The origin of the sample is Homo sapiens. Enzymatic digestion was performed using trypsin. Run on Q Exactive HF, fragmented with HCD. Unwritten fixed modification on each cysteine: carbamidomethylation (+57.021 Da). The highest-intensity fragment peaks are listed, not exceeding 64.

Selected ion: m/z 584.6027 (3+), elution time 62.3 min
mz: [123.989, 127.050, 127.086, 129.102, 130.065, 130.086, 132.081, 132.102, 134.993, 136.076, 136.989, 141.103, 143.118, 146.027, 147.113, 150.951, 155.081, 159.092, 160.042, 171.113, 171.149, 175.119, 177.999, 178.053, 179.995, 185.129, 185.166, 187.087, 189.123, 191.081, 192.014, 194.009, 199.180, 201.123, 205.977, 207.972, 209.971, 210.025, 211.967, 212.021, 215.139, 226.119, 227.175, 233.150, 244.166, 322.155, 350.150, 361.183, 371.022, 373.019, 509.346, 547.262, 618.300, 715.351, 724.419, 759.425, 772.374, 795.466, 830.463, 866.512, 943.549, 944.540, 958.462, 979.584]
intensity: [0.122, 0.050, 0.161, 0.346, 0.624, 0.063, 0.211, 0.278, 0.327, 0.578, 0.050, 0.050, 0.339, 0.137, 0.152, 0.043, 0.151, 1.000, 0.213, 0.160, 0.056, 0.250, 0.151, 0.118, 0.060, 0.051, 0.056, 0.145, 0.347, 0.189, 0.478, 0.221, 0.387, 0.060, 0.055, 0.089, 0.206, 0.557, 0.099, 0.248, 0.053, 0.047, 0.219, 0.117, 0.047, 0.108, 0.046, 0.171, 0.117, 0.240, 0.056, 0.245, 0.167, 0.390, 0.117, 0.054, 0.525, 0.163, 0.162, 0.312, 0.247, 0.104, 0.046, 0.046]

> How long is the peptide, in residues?
15 residues long.

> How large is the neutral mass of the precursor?
It is 1750.786 Da, since (m/z − 1.00728) × 3 gives that value.

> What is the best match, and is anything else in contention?
YWTAANSWGPAWGER
How sure: confident

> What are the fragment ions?
136.076 = imm. Y; 159.092 = imm. W; 175.119 = y1; 226.119 = int(GPA); 322.155 = a2; 350.150 = b2; 361.183 = y3; 547.262 = y4; 618.300 = y5; 715.351 = y6; 772.374 = y7; 958.462 = y8

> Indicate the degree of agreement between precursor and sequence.
The computed m/z is 584.6023; the error is therefore +0.6 ppm.